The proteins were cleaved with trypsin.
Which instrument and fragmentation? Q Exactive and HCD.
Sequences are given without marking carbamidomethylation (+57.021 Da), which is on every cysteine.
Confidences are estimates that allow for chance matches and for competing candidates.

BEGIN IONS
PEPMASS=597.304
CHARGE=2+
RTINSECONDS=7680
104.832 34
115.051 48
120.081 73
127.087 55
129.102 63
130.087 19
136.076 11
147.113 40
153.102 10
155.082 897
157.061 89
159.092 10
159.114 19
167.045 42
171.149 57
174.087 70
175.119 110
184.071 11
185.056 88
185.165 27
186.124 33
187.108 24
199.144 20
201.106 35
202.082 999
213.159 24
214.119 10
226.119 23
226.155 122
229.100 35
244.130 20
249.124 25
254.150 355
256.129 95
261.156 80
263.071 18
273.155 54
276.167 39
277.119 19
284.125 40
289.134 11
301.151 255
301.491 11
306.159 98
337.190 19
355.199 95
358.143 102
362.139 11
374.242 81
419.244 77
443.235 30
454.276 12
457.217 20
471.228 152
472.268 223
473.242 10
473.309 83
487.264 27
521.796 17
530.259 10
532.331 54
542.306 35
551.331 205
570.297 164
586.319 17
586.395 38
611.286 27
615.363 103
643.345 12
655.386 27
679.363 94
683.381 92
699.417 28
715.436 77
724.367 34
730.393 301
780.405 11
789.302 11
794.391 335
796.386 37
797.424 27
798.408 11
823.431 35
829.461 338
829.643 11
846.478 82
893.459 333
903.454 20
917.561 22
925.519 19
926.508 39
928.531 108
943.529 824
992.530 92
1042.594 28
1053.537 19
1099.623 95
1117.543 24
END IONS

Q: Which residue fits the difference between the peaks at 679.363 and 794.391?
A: The gap comes to 115.028. The residue that fits is aspartate (D), residue mass 115.027.

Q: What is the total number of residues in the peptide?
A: A total of 10 residues.

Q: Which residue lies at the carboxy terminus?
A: Arginine, written R.

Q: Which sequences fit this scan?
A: SNVVDM[Oxidation]LIMR
Posterior probability: 99%
Alternative assignments: none in contention

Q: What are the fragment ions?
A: 175.119 [y1]; 306.159 [y2]; 419.244 [y3]; 532.331 [y4]; 679.363 [y5]; 794.391 [y6]; 893.459 [y7]; 992.530 [y8]; 202.082 [b2]; 301.151 [b3]; 289.134 [y2-17]; 615.363 [y5-64]; 730.393 [y6-64]; 829.461 [y7-64]; 928.531 [y8-64]; 184.071 [b2-18]; 185.056 [b2-17]; 284.125 [b3-17]; 174.087 [a2]; 273.155 [a3]; 362.139 [int VDM[Oxidation]]

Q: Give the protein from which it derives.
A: Scaffold protein ILK (ILK, Q9DF58, Gallus gallus), residues 47 to 56.

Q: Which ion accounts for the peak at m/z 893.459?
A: m/z 893.459 is assigned as y7, that is, the last 7 residues (VDMLIMR), charge 1+.